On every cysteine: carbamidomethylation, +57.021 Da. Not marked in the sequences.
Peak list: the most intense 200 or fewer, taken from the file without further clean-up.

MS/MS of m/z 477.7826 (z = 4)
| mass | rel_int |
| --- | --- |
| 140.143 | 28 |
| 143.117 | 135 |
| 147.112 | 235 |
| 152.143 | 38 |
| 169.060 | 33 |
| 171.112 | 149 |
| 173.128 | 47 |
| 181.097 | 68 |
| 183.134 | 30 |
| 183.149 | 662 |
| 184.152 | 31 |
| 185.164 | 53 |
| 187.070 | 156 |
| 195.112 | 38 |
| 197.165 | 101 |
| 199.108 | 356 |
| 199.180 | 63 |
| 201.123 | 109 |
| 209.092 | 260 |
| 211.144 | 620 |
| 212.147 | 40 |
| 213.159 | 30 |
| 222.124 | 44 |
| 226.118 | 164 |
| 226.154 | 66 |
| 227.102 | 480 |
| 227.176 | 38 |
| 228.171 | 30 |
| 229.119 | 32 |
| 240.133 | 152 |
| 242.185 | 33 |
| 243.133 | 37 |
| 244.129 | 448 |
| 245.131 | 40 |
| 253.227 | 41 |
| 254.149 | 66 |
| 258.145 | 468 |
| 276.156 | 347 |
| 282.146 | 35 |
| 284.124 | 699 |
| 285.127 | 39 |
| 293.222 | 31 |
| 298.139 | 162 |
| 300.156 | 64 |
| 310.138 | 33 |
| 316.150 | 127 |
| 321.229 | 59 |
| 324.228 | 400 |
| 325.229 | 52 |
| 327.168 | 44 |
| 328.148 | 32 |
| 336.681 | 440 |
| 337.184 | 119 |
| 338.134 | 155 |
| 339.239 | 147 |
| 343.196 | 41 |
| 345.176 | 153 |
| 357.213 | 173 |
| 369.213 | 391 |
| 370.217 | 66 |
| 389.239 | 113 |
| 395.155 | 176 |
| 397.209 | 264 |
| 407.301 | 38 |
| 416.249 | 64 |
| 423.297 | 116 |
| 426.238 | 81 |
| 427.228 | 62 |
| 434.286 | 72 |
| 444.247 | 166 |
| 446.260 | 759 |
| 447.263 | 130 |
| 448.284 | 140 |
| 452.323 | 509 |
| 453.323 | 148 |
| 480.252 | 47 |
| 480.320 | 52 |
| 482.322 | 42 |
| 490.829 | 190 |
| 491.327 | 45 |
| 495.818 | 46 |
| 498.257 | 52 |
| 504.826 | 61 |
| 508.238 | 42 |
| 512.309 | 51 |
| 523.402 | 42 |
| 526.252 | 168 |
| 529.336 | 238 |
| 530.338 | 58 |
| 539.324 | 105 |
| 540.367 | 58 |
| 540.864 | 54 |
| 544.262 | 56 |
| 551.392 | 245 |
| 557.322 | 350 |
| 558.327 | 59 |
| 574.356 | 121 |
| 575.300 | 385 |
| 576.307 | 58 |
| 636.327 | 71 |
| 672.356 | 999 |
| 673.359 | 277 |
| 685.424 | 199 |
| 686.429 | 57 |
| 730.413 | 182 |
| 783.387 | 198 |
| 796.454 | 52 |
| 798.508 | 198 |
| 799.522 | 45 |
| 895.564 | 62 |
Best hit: KDTVIKPLLVEPEGLEK (almost certain)
Elemental formula: C87H150N20O27 | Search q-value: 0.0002 | Protein: Alpha-2-macroglobulin (A2M, P01023) | Protein positions: 896-912 | Order not fixed by the main ion series: K1-D2, I5-K6, P7-L8, V10-E11
Assigned peaks: {"147.11": "y1 +K", "276.16": "y2 +E", "389.24": "y3 +L", "446.26": "y4 +G", "575.30": "y5 +E", "672.36": "y6 +P", "336.68": "y6 2+", "244.13": "b2 +KD", "345.18": "b3 +T", "444.25": "b4 +V", "685.42": "b6 +IK", "895.56": "b8 +PL", "448.28": "b8 2+", "504.83": "b9 2+ +L", "258.15": "y2-H2O", "783.39": "y7-H2O", "226.12": "b2-H2O", "227.10": "b2-NH3", "327.17": "b3-H2O", "328.15": "b3-NH3", "426.24": "b4-H2O", "495.82": "b9-H2O 2+", "416.25": "a4", "143.12": "int. GL-CO", "169.06": "int. EG-H2O", "171.11": "int. GL", "173.13": "int. TV-CO", "183.15": "int. PL-CO", "185.16": "int. VI-CO", "187.07": "int. EG", "199.18": "int. LL-CO", "201.12": "int. TV", "211.14": "int. PL", "213.16": "int. VI", "226.15": "int. KP", "227.18": "int. LL", "229.12": "int. VE", "242.19": "int. IK", "243.13": "int. LE", "282.15": "int. EGL-H2O", "284.12": "int. PEG", "298.14": "int. DTV-H2O", "300.16": "int. EGL", "316.15": "int. DTV", "324.23": "int. PLL", "339.24": "int. IKP", "397.21": "int. PEGL", "423.30": "int. PLLV", "452.32": "int. IKPL", "526.25": "int. PEGLE", "184.15": "int. PL-CO 13C", "212.15": "int. PL 13C", "245.13": "b2 13C", "285.13": "int. PEG 13C", "325.23": "int. PLL 13C", "337.18": "y6 2+ 13C", "447.26": "y4 13C", "453.32": "int. IKPL 13C", "576.31": "y5 13C", "673.36": "y6 13C", "686.43": "b6 13C"}

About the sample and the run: Source organism: Homo sapiens. For digestion, trypsin was used. The instrument was LTQ Orbitrap Velos.